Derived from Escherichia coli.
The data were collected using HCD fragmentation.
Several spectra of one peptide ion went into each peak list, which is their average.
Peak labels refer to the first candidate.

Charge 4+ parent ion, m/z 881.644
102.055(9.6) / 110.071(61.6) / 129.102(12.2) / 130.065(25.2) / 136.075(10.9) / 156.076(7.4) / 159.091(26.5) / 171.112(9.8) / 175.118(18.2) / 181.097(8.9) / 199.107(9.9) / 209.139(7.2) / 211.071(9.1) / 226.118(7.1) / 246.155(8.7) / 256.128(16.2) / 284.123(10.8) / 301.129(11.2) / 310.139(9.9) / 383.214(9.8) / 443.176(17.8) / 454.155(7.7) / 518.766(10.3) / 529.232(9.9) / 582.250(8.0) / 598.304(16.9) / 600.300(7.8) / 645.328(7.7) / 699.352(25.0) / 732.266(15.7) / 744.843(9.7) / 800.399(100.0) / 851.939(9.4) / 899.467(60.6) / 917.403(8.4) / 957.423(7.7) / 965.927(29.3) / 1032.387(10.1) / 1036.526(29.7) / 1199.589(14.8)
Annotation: 175.118 is y1+ +R, 246.155 is y2+ +A, 383.214 is y3+ +H, 598.304 is y5+ +SQ, 699.352 is y6+ +T, 800.399 is y7+ +T, 899.467 is y8+ +V, 1036.526 is y9+ +H, 518.766 is y9++, 1199.589 is y10+ +Y, 600.300 is y10++, 744.843 is y13++ +SSD, 917.403 is y16++ +TED, 965.927 is y17++ +P, 957.423 is y17-NH3++, 171.112 is internal PT-CO, 181.097 is internal PT-H2O, 199.107 is internal PT, 301.129 is internal YH, 443.176 is internal PTED, 102.055 is E immonium, 110.071 is H immonium, 136.075 is Y immonium, 159.091 is W immonium
Rank 1: R(+10)MAEENK(+8)WTDNAEPTEDSSDYHVTTSQHAR
Reliability: high, 90%
Elemental formula: C132[13C]12H217N39[15N]6O56S
Monoisotopic mass: 3522.5461 Da
Explained intensity: 75%
Bond coverage: 12 of 29
Protein's organism: Escherichia coli